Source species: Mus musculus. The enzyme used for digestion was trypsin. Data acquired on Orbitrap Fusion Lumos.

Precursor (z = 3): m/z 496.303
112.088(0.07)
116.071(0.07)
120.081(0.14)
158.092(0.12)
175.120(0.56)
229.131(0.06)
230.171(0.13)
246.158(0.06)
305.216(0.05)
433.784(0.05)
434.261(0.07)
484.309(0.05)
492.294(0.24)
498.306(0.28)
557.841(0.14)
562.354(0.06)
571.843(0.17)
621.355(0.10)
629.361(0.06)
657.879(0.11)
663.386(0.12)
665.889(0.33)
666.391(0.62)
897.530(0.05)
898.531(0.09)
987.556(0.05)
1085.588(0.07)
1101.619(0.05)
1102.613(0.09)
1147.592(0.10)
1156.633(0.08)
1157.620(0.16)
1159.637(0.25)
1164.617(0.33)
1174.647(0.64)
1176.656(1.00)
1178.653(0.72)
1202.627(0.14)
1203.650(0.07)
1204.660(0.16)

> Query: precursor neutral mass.
Neutral mass = 3 × (m/z − 1.00728) = 1485.887 Da.

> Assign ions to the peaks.
112.088 imm R-NH3, 120.081 imm F, 158.092 y1-NH3, 175.120 y1, 229.131 y2-NH3, 246.158 y2, 305.216 whole tag, 433.784 b2^2+, 434.261 b1, 492.294 y4, 498.306 b3^2+, 571.843 b4^2+

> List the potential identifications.
* [+304.2071]-EK[+304.2071]EFVAR | 0.99

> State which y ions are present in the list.
y1, y2 and y4.